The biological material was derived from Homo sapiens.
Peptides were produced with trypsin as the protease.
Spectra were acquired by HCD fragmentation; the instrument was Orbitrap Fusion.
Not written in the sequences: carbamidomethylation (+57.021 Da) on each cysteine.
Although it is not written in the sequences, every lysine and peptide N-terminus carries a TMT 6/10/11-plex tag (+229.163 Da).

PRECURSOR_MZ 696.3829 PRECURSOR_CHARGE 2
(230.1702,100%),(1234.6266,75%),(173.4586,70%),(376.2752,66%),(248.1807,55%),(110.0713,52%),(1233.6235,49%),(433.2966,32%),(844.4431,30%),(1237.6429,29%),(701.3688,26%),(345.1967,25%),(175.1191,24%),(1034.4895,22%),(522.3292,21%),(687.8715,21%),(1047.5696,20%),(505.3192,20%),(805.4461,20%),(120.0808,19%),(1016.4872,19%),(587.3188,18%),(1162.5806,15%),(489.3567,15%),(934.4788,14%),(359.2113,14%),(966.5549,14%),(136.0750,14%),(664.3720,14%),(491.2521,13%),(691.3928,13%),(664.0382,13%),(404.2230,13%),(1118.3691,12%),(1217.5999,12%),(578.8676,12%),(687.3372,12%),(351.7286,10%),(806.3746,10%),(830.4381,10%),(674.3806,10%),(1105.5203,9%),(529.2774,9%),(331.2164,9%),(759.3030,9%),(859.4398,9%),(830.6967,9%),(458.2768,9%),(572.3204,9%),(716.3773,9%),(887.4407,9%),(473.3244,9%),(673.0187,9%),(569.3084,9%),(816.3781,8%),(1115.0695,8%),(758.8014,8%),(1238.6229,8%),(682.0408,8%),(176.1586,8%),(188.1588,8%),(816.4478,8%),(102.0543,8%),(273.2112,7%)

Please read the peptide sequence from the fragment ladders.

Converting the precursor at m/z 696.3829 (2+) to neutral mass gives 1390.751 Da.

y series (read from the C-terminus; start 19.018, water plus a proton):
y1 376.2752: +357.2574 = K(+229.16)
y2 505.3192: +129.0440 = E
y3 691.3928: +186.0736 = W
y4 805.4461: +114.0533 = N
y5 934.4788: +129.0327 = E
y6 1047.5696: +113.0908 = L/I
What remains between the final y ion and the whole peptide (MH+)? 344.19 = D with the terminal +229.16

We read the b series from the N-terminus, starting from a proton (1.007):
b1 345.1967: +344.1894 = D with the terminal +229.16
b2 458.2768: +113.0801 = L/I
b3 587.3188: +129.0420 = E
b4 701.3688: +114.0500 = N
b5 887.4407: +186.0719 = W
b6 1016.4872: +129.0465 = E
Going from the last b ion to the whole peptide (MH+ minus water): 357.26 = K(+229.16)

The peptide DLENWEK is the match, with a theoretical mass of 1390.750 Da. Caveat: nothing in these steps tells L from I.

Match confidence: almost certain
Fragment matches: 376.28 = y(1) | 505.32 = y(2) | 691.39 = y(3) | 805.45 = y(4) | 934.48 = y(5) | 1047.57 = y(6) | 345.20 = b(1) | 458.28 = b(2) | 587.32 = b(3) | 701.37 = b(4) | 887.44 = b(5) | 1016.49 = b(6) | 674.38 = y(3)-NH3 | 569.31 = b(3)-H2O | 687.87 = precursor-NH3++ | 102.05 = imm E | 230.17 = whole tag